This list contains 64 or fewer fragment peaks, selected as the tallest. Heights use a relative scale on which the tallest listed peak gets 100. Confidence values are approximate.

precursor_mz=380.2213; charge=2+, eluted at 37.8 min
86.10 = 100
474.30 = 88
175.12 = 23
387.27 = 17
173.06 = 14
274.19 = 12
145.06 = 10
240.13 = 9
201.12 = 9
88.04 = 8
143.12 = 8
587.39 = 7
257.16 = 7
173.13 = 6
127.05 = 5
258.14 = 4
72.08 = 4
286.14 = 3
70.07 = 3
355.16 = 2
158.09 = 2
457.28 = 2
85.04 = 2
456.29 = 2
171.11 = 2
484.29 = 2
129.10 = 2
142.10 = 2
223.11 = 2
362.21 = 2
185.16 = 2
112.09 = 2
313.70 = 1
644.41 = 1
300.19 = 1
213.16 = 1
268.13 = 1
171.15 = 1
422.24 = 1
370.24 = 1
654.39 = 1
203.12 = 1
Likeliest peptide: DGLSLVR [0.99]
Modified residues: none; Calculated mass: 758.4287 Da; Mass error: -0.8 ppm; Matched intensity: 91%; Bonds covered: 6 of 6; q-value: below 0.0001; Protein match: Uncharacterized protein (FRAAL1240, Q0RRB9); Location: 718-724; Taxon: Frankia alni; Observed mass: 758.428 Da
Peak labels:
| m/z | ion |
|---|---|
| 175.12 | y1 |
| 274.19 | y2 |
| 387.27 | y3 |
| 474.30 | y4 |
| 587.39 | y5 |
| 644.41 | y6 |
| 173.06 | b2 |
| 286.14 | b3 |
| 158.09 | y1-17 |
| 257.16 | y2-17 |
| 370.24 | y3-17 |
| 456.29 | y4-18 |
| 457.28 | y4-17 |
| 313.70 | y6-18^2+ |
| 268.13 | b3-18 |
| 355.16 | b4-18 |
| 88.04 | a1 |
| 145.06 | a2 |
| 258.14 | a3 |
| 143.12 | internal-GL-28 |
| 171.11 | internal-GL |
| 173.13 | internal-LS-28 |
| 185.16 | internal-LV-28 |
| 201.12 | internal-LS |
| 213.16 | internal-LV |
| 300.19 | internal-SLV |
| 72.08 | Imm-V |
| 86.10 | Imm-L/I |
| 112.09 | Imm-R-17 |

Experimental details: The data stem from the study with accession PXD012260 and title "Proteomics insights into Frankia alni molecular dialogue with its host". The sample was obtained from Frankia alni ACN14a. Enzymatic digestion was performed using trypsin. The experiment used Q Exactive as its mass spectrometer.